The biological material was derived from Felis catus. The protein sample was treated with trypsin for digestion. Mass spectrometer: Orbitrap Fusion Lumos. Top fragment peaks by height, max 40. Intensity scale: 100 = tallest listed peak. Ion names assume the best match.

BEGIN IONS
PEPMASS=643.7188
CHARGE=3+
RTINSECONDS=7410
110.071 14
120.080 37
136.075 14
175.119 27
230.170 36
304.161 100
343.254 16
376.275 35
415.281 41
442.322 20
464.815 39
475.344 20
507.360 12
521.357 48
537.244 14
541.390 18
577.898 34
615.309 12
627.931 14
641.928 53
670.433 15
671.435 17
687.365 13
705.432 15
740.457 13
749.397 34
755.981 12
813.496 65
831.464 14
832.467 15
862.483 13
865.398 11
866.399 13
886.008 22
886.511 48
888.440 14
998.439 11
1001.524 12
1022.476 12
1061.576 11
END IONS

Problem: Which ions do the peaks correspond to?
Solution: 175.119 y1 +R; 304.161 y2 +E; 888.440 y7; 1001.524 y8 +L; 343.254 b1 +(tmt)-L; 415.281 b3++ +K(tmt)E; 464.815 b4++ +V; 521.357 b5++ +L; 577.898 b6++ +L; 641.928 b7++ +Q; 755.981 b9++ +VE; 813.496 b10++ +D; 230.170 intact tag

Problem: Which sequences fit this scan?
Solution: (tmt)-LK(tmt)EVLLQVEDER [high, 99%]